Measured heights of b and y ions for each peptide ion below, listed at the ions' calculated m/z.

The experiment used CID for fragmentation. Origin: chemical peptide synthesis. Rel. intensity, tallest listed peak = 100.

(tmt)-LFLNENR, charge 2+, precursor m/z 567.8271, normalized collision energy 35
175.119	10	y1
289.162	83	y2
323.169	3	y5++
343.254	35	b1
418.204	3	y3
490.323	46	b2
532.247	9	y4
603.407	43	b3
645.331	18	y5
717.450	40	b4
792.400	55	y6
846.492	100	b5
960.535	29	b6

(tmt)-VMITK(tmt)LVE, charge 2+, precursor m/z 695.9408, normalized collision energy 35
329.239	15	b1
460.279	15	b2
516.338	28	b5++
531.825	1	y7++
572.880	50	b6++
573.363	62	b3
622.414	100	b7++
674.411	10	b4
717.471	6	y4
818.518	15	y5
931.603	11	y6
1062.643	25	y7

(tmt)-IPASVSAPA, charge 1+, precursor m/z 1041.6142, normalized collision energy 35
343.254	7	b1
511.344	3	b3
598.376	9	b4
697.445	19	b5
699.367	15	y8
784.477	26	b6
855.514	100	b7
952.567	3	b8